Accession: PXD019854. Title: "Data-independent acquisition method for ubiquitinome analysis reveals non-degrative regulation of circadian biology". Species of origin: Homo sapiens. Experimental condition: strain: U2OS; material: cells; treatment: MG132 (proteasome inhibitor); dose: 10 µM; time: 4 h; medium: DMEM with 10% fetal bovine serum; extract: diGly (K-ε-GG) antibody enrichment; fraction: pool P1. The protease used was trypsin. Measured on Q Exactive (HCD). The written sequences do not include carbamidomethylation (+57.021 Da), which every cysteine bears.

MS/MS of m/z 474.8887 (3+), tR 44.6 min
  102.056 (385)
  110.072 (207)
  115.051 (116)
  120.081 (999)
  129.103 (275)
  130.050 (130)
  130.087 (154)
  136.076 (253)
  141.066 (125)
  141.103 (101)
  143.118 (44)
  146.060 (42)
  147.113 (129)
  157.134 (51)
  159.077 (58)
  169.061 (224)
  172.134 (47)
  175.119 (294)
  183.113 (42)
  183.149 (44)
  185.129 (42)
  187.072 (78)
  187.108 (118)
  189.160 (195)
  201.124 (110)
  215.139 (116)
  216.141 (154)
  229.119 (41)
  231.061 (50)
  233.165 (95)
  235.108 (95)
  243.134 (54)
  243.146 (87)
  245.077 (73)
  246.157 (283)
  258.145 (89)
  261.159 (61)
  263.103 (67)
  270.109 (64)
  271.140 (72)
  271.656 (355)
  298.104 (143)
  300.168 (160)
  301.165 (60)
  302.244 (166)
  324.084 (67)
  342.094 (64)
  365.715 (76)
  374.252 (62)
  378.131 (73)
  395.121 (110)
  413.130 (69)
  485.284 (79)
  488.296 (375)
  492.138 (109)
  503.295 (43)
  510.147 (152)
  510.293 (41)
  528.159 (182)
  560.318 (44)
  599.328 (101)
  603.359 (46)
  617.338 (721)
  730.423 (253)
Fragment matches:
y1: 175.119
y2: 246.157
y3: 488.296
y4: 617.338
y5: 730.423
y5 2+: 365.715
b2: 187.072
y4-H2O: 599.328
y4-H2O 2+: 300.168
b2-H2O: 169.061
b3-H2O: 298.104
b4-H2O: 413.130
b5-H2O: 528.159
a1: 102.056
a2: 159.077
int(LE-CO): 215.139
int(DD): 231.061
int(FL-CO): 233.165
int(DF-CO): 235.108
int(LE): 243.134
int(ED): 245.077
int(FL): 261.159
int(DF): 263.103
int(DDF): 378.131
immonium F: 120.081
Top hit: EGEDDFLEK[GG]AR
Probability: 99%
Molecular formula: C59H91N17O24; Monoisotopic mass: 1421.6423 Da; Intensity explained: 55%; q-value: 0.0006; Organism: Homo sapiens; Precursor neutral mass: 1421.644 Da; Residues the ladder does not order: E1-G2, E3-F6